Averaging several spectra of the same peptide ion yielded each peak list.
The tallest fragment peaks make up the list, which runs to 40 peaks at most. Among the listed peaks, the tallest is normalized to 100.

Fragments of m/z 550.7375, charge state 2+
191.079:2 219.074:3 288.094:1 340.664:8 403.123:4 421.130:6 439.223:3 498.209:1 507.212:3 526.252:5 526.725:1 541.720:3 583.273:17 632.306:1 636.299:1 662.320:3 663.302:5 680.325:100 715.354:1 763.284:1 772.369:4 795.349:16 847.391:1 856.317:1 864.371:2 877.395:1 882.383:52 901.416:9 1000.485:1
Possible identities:
1. SMSDPGSTYR: firm, 99%
Chemical formula: C44H69N13O18S; Theoretical neutral mass: 1099.4604 Da; Intensity explained: 91%; Backbone bonds with an ion: 8 of 9; Order not shown by the fragments: Y9-R10
Assignments: 439.223 is y3+; 526.252 is y4+; 583.273 is y5+; 680.325 is y6+; 340.664 is y6++; 795.349 is y7+; 882.383 is y8+; 507.212 is y9++; 219.074 is b2+; 421.130 is b4+; 763.284 is b8+; 662.320 is y6-H2O+; 663.302 is y6-NH3+; 864.371 is y8-H2O+; 498.209 is y9-H2O++; 288.094 is b3-H2O+; 403.123 is b4-H2O+; 191.079 is a2+; 541.720 is precursor-H2O++

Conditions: Taxonomy: Zea mays. Frag. method: CID.